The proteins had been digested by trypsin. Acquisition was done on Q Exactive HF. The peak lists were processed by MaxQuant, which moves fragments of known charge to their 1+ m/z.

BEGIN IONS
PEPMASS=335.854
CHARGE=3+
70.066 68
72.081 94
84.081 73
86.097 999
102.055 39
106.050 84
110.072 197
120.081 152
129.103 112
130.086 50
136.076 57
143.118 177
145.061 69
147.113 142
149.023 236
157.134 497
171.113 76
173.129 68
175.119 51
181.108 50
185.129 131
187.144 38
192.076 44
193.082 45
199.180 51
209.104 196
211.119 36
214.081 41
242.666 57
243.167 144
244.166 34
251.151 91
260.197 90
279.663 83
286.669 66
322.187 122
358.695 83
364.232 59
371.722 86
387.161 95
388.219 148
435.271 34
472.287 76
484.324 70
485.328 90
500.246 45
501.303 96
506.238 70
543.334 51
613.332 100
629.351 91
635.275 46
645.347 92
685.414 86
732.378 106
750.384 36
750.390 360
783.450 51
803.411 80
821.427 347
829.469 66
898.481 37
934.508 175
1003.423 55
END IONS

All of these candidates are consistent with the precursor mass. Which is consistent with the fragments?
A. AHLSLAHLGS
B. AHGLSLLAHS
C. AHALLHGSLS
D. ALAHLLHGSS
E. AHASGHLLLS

Answer: D, ALAHLLHGSS.

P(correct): 0.99
Ion assignments: 86.10 (imm L/I), 157.13 (a2), 750.39 (y7), 821.43 (y8), 110.07 (imm H), 209.10 (internal-AH), 934.51 (y9), 185.13 (b2), 322.19 (internal-LAH), 732.38 (y7-H2O), 613.33 (y6), 387.16 (y4), 251.15 (internal-HL), 106.05 (y1), 803.41 (y8-H2O), 145.06 (internal-GS), 364.23 (internal-HLL), 181.11 (internal-AH-CO), 193.08 (y2), 500.25 (y5), 435.27 (internal-LAHL)